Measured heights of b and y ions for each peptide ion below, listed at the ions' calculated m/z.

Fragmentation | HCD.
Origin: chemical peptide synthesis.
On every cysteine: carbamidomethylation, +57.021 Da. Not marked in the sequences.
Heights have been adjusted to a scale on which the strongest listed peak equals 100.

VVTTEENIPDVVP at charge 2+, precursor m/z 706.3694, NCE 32
116.071 100 y1
199.144 9 b2
215.139 20 y2
300.192 2 b3
526.287 2 y5
530.282 3 b5
659.325 5 b6
773.368 22 b7
886.452 54 b8
1098.531 7 b10
1197.600 3 b11
1296.668 2 b12

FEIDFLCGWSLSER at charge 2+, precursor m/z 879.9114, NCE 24
175.119 6 y1
277.118 71 b2
304.162 5 y2
390.202 17 b3
391.194 33 y3
504.278 19 y4
505.229 22 b4
591.310 45 y5
652.298 34 b5
741.856 25 y12++
765.382 16 b6
777.389 9 y6
834.410 64 y7
925.412 7 b7
994.441 100 y8
1107.525 54 y9
1168.513 5 b9
1254.594 27 y10
1369.620 38 y11
1482.705 8 y12

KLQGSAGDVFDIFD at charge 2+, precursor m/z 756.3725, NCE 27
134.045 1 y1
242.186 3 b2
281.113 100 y2
370.245 8 b3
379.196 2 b8++
394.197 5 y3
427.266 2 b4
428.730 7 b9++
502.264 6 b10++
509.224 2 y4
514.298 3 b5
559.777 47 b11++
585.336 5 b6
616.320 11 b12++
642.357 2 b7
656.293 2 y5
689.854 2 b13++
757.384 15 b8
856.452 28 b9
1003.521 13 b10
1118.548 80 b11
1142.500 1 y11
1231.632 58 b12
1270.559 1 y12

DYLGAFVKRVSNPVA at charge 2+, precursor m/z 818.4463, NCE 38
189.123 6 y2
279.098 100 b2
286.176 27 y3
392.182 16 b3
400.219 2 y4
449.203 18 b4
520.240 11 b5
525.790 2 b9++
622.859 3 y12++
675.862 7 b12++
679.401 4 y13++
724.388 8 b13++
742.421 14 y7
870.516 27 y8
969.584 28 y9
1050.573 4 b9
1116.652 43 y10
1187.690 18 y11
1236.674 6 b11
1244.711 81 y12
1350.716 21 b12
1357.795 13 y13

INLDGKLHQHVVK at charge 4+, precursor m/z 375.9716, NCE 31
147.113 91 y1
173.128 11 y3++
228.134 37 b2
241.658 4 y4++
246.181 51 y2
330.207 3 y8+++
345.250 14 y3
349.214 15 y9+++
374.217 25 y6++
387.556 6 y10+++
425.251 7 y11+++
430.759 23 y7++
452.258 3 b12+++
456.245 12 b4
494.806 10 y8++
523.317 65 y9++
580.830 100 y10++
610.367 23 y5
637.372 23 y11++
747.426 30 y6
860.510 20 y7

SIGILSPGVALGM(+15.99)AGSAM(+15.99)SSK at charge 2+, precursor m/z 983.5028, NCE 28
147.113 3 y1
201.123 13 b2
234.145 2 y2
258.145 38 b3
321.177 5 y3
371.229 58 b4
468.212 5 y4
484.313 20 b5
539.249 5 y5
571.345 23 b6
571.763 1 y12++
626.281 4 y6
668.398 1 b7
683.303 13 y7
698.334 92 y15++
725.419 3 b8
741.850 37 y16++
754.340 13 y8
798.392 9 y17++
824.488 12 b9
854.934 2 y18++
883.445 10 y19++
901.375 7 y9
958.397 40 y10
1008.609 4 b11
1071.481 26 y11
1142.518 49 y12
1212.666 1 b13
1241.586 6 y13
1298.608 9 y14
1395.661 100 y15
1482.693 41 y16
1595.777 11 y17

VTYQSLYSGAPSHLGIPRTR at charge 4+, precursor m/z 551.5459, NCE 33
175.119 5 y1
201.123 31 b2
265.164 1 y4++
276.167 1 y2
317.195 4 y8+++
350.217 4 y6++
364.187 4 b3
378.556 33 y10+++
402.235 4 y11+++
406.759 5 y7++
421.242 4 y12+++
450.253 7 y13+++
475.288 8 y8++
492.245 5 b4
504.607 9 y14+++
518.804 14 y9++
529.320 5 y4
542.302 1 y15+++
567.331 100 y10++
571.313 2 y16+++
579.277 4 b5
602.849 11 y11++
613.999 1 y17+++
631.360 53 y12++
674.876 96 y13++
692.361 4 b6
699.426 4 y6
756.408 64 y14++
781.386 1 b15++
812.510 2 y7
812.950 13 y15++
856.466 33 y16++
920.495 4 y17++

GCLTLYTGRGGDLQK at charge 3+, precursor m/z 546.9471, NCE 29
147.113 17 y1
218.059 58 b2
275.171 4 y2
331.143 7 b3
388.255 12 y3
415.728 2 y8++
432.191 4 b4
466.251 7 y9++
547.783 52 y10++
604.325 40 y11++
617.325 2 y6
654.849 100 y12++
711.391 82 y13++
746.864 2 b14++
830.448 5 y8
931.496 10 y9
1094.559 12 y10
1207.643 3 y11

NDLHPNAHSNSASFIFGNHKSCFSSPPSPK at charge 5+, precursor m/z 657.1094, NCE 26
147.113 7 y1
230.077 21 b2
244.166 23 y2
263.155 22 y5++
331.198 3 y3
343.161 17 b3
428.250 14 y4
449.201 3 b13+++
450.210 12 b8++
480.220 31 b4
491.570 3 y13+++
493.726 10 b9++
510.577 8 y14+++
525.303 61 y5
550.747 6 b10++
559.600 45 y15+++
594.263 12 b11++
597.294 15 y16+++
611.300 23 y11++
612.335 30 y6
629.782 21 b12++
646.317 12 y17+++
673.298 71 b13++
675.328 7 y18+++
679.830 18 y12++
699.367 36 y7
728.018 7 y20+++
730.347 7 b20+++
736.851 19 y13++
746.832 52 b14++
762.353 7 b7
765.362 76 y14++
795.043 8 y22+++
803.374 38 b15++
838.896 100 y15++
846.436 9 y8
895.438 12 y16++
899.412 6 b8
934.773 6 y26+++
1012.488 7 y18++
1093.498 8 y10

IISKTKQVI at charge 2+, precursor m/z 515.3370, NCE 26
132.102 4 y1
227.175 44 b2
231.170 15 y2
314.207 5 b3
359.229 2 y3
400.255 4 b7++
402.253 29 y7++
442.302 2 b4
449.790 29 b8++
458.795 31 y8++
487.324 2 y4
543.350 2 b5
588.372 8 y5
671.445 6 b6
716.466 6 y6
799.504 13 b7
803.499 100 y7
898.572 6 b8
916.583 11 y8

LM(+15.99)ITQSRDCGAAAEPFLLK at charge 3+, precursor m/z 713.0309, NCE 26
147.113 7 y1
260.197 4 y2
261.127 29 b2
374.211 6 b3
475.258 4 b4
589.768 3 b10++
617.402 10 y5
625.287 4 b11++
660.805 6 b12++
696.324 4 b13++
724.372 3 y13++
746.445 3 y6
760.845 3 b14++
767.888 13 y14++
809.372 2 b15++
817.482 9 y7
831.917 16 y15++
882.441 57 y16++
888.519 9 y8
938.983 100 y17++
1012.501 9 y18++
1016.578 3 y10
1391.641 2 b13
1617.736 3 b15

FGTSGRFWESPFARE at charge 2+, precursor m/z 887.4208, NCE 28
148.060 11 y1
304.162 8 y2
306.145 6 b3
375.199 6 y3
393.177 5 b4
606.299 20 b6
619.320 26 y5
662.825 6 y10++
691.336 6 y11++
706.352 100 y6
734.852 7 y12++
813.887 64 y14++
813.894 64 b14++
835.394 12 y7
939.447 8 b8
1021.474 22 y8
1068.490 73 b9
1155.522 28 b10
1168.542 30 y9
1399.643 8 b12

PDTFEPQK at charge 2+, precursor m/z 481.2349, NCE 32
147.113 19 y1
213.087 48 b2
275.171 5 y2
314.135 19 b3
324.671 1 y5++
372.224 100 y3
375.195 1 y6++
461.203 6 b4
501.267 10 y4
590.246 22 b5
648.335 15 y5
687.298 3 b6
749.383 46 y6
815.357 3 b7
864.410 64 y7

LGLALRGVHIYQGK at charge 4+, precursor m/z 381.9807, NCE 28
147.113 4 y1
171.113 8 b2
204.134 6 y2
304.674 2 y5++
332.193 4 y3
341.224 1 b7++
373.203 8 y6++
390.896 1 y10+++
414.575 6 y11+++
451.248 1 y8++
452.270 20 y12+++
459.288 8 b9++
471.277 100 y13+++
495.256 16 y4
529.299 1 y9++
585.841 6 y10++
608.340 13 y5
621.359 36 y11++
745.399 2 y6
780.509 2 b8
917.568 1 b9